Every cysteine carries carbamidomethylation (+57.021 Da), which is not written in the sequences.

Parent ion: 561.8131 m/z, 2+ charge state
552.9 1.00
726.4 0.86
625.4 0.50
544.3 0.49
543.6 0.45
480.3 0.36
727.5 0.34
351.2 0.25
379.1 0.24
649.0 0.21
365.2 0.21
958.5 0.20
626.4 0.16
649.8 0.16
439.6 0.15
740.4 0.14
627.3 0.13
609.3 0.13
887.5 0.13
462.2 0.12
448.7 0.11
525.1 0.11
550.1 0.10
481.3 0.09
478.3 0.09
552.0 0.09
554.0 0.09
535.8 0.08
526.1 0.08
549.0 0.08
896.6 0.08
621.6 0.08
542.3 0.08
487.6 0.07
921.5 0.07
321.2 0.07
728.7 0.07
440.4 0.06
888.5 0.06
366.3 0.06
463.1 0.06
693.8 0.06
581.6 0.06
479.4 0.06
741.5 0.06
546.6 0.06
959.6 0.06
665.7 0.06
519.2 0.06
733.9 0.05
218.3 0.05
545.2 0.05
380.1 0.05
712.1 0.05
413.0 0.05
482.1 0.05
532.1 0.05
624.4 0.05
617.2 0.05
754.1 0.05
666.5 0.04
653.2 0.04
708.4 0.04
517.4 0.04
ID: EPGLTFLFAK
Estimated confidence: firm
Mass error: -0.4 ppm; Explained intensity: 54%; Source protein: Aspartic proteinase (KP509_17G016800, A0A8T2SSF3); Protein positions: 180-189; Measured neutral mass: 1121.612 Da; Stretches of unproven order: E1-P2, G3-L4, A9-K10
Interpreted peaks: y2 at 218.3; y3 at 365.2; y3 M+1 at 366.3; b4-18 at 379.1; b4-18 M+1 at 380.1; y8^2 at 448.7; y4 at 478.3; b5-18 at 480.3; b5-18 M+1 at 481.3; precursor-18^2 at 552.9; y5 at 625.4; y5 M+1 at 626.4; y6-18 at 708.4; y6 at 726.4; y6 M+1 at 727.5; b7-18 at 740.4; b7-18 M+1 at 741.5; b8-18 at 887.5; b8-18 M+1 at 888.5; y8 at 896.6; b9-18 at 958.5; b9-18 M+1 at 959.6

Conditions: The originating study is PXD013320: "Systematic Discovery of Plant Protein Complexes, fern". Source organism: Ceratopteris richardii. Experimental condition: run type: fraction series; material: frond extract; extract: native extract, size exclusion chromatography. Proteins were digested with trypsin. Measurements were performed with Orbitrap Fusion as the instrument. The fragment scans are low resolution (about ±0.5 m/z).